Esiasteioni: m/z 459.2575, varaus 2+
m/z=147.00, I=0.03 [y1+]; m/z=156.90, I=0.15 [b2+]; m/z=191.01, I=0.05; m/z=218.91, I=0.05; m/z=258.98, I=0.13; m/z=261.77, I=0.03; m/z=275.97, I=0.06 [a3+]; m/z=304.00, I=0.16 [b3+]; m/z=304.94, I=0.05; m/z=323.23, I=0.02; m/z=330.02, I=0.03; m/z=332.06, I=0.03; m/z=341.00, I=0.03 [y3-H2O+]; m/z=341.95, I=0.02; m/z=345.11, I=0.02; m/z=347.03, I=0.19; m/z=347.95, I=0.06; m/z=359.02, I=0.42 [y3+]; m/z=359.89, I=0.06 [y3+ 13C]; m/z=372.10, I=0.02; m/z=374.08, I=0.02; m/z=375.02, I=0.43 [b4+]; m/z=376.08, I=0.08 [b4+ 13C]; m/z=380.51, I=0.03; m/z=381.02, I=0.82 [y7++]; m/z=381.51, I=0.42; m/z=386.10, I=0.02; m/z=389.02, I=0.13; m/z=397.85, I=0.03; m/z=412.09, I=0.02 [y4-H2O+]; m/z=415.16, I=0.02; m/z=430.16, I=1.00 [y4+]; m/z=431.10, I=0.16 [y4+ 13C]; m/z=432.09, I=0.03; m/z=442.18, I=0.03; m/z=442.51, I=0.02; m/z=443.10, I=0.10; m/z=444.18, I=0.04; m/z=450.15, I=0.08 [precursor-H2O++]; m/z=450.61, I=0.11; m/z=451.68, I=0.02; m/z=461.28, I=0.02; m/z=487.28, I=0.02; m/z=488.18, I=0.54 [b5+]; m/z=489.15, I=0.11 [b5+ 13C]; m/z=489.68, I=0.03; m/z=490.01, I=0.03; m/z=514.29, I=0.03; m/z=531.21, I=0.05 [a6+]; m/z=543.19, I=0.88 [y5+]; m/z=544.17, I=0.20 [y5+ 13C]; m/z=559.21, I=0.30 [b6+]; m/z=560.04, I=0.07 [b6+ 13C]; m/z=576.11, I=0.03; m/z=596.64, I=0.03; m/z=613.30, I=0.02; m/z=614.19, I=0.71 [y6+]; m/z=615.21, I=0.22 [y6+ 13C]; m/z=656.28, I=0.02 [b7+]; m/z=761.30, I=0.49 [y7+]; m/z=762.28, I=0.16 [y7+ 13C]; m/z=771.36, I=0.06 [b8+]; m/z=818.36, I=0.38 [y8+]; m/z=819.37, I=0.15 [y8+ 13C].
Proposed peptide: VGFALAPDK
Confidence: 99%
Alternative assignments: none
Chemical formula: C43H68N10O12
Intensity explained: 80%
Bond coverage: 8 of 8
Precursor neutral mass: 916.500 Da

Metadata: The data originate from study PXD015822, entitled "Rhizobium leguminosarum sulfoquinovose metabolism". The biological material was derived from Rhizobium cf. leguminosarum. The sample: material: whole cell lysate; treatment: sulfoquinovose. Cleaved with trypsin. Data were collected with CID fragmentation on LTQ Orbitrap Elite. Expect fragment mass errors of up to 0.5 m/z.